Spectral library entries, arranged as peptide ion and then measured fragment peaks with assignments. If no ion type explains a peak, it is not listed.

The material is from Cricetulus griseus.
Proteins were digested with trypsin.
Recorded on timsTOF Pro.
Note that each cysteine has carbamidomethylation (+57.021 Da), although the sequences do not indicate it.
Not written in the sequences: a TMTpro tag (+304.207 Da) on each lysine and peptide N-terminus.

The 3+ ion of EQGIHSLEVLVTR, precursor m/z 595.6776
110.0720	100	imm H
175.1180	13	y1
434.2590	14	b1
562.3140	7	b2
587.3840	11	y5
619.3350	33	b3
699.4100	8	y6-NH3
704.4290	11	a4
732.4230	20	b4
829.5180	14	y7
916.5450	30	y8
Assignment confidence: confident, 99%

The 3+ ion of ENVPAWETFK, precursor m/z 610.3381
120.0810	64	imm F
159.0920	100	imm W
451.3180	14	y1
548.3000	46	b2
598.3870	24	y2
647.3700	52	b3
699.4350	22	y3
787.4590	9	a5
815.4570	40	b5
828.4750	15	y4
Assignment confidence: confident, 99%

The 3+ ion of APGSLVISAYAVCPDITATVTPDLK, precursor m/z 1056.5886
136.0760	23	imm Y
213.0870	8	int(PD)
486.2020	7	int(CPDI)
730.4360	23	b5
776.4800	100	y4
778.9590	5	y12-H2O(2+)
829.5010	40	b6
877.5290	50	y5
942.5890	26	b7
976.6010	11	y6
1011.6300	23	b8-H2O
1029.6219	13	b8
1077.6479	11	y7
1082.6541	76	b9-H2O
1100.6700	18	b9
1263.7321	9	b10
1334.7600	82	b11
1433.8510	22	b12
1734.9370	22	y13
1919.0280	11	b16
Assignment confidence: confident, 99%